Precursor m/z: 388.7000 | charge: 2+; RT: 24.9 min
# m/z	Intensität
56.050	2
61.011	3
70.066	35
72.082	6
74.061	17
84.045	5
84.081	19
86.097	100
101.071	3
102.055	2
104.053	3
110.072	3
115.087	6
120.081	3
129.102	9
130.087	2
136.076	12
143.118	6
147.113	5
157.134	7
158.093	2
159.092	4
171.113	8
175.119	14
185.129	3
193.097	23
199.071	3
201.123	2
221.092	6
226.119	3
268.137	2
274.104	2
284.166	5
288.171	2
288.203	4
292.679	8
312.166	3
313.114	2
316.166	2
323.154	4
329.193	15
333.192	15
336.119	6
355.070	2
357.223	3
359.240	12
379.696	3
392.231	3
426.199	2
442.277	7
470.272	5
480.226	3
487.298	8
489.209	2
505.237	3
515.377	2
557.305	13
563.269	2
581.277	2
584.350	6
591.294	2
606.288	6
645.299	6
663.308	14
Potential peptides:
- LGTGDWK - 99%
PTMs: none | Formula: C35H53N9O11 | Precursor mass error: -1.3 ppm | Share of listed intensity explained: 46% | Source protein: serine-type D-Ala-D-Ala carboxypeptidase (Pden_2143, A1B3Z1) | Position in protein: 210-216 | Taxon: Paracoccus denitrificans | Stretches of unproven order: G4-D5
Labelled peaks: 74.061 [imm. T] | 84.081 [imm. K-NH3] | 86.097 [imm. L/I] | 129.102 [y1-H2O] | 130.087 [y1-NH3] | 143.118 [a2] | 147.113 [y1] | 159.092 [imm. W] | 171.113 [b2] | 274.104 [internal-TGD] | 316.166 [y2-NH3] | 323.154 [y6-H2O^2] | 333.192 [y2] | 379.696 [prec-H2O^2] | 426.199 [b5-H2O] | 505.237 [y4] | 606.288 [y5] | 645.299 [y6-H2O] | 663.308 [y6]

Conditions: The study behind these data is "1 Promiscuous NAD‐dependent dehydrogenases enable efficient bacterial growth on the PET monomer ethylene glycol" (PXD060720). The sample was prepared from Paracoccus denitrificans SD1. The protease used was trypsin. How were the spectra acquired? On Orbitrap Exploris 480, using HCD.